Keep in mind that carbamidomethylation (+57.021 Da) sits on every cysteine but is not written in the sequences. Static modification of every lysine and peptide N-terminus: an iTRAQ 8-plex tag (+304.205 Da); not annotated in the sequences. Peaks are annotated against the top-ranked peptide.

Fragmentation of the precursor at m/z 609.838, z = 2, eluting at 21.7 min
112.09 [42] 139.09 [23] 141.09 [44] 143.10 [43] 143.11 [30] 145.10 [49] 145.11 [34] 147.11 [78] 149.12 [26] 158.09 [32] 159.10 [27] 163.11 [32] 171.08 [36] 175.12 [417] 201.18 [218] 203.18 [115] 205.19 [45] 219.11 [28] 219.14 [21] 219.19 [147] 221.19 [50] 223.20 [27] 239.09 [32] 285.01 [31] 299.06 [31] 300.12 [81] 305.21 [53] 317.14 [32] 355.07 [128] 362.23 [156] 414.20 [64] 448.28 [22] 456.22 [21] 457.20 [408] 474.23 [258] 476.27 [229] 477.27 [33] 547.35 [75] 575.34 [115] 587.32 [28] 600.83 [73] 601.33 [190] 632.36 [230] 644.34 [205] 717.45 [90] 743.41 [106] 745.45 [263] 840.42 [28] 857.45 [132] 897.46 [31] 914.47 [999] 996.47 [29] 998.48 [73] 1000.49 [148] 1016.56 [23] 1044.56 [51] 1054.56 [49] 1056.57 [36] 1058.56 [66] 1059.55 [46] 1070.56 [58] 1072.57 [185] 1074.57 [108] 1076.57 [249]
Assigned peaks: 175.12: y1, 474.23: y4, 587.32: y5, 644.34: y6, 743.41: y7, 857.45: y8, 362.23: b1, 476.27: b2, 575.34: b3, 632.36: b4, 745.45: b5, 1044.56: b8, 158.09: y1-NH3, 456.22: y4-H2O, 457.20: y4-NH3, 840.42: y8-NH3, 448.28: a2, 547.35: a3, 717.45: a5, 1016.56: a8, 600.83: precursor-H2O(2+), 601.33: precursor-NH3(2+), 171.08: int. P[+15.9949]G, 300.12: int. P[+15.9949]GE, 112.09: Imm-R-NH3
Assignment: GNVGLP[+15.9949]GER
Confidence: favoured, 70%

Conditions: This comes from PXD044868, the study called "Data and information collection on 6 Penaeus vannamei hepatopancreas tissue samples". Species of origin: Penaeus vannamei. The sample: material: hepatopancreas; treatment: white spot syndrome virus infection; time: 12 h post infection. Digestion protease: trypsin. Measured on Q Exactive HF.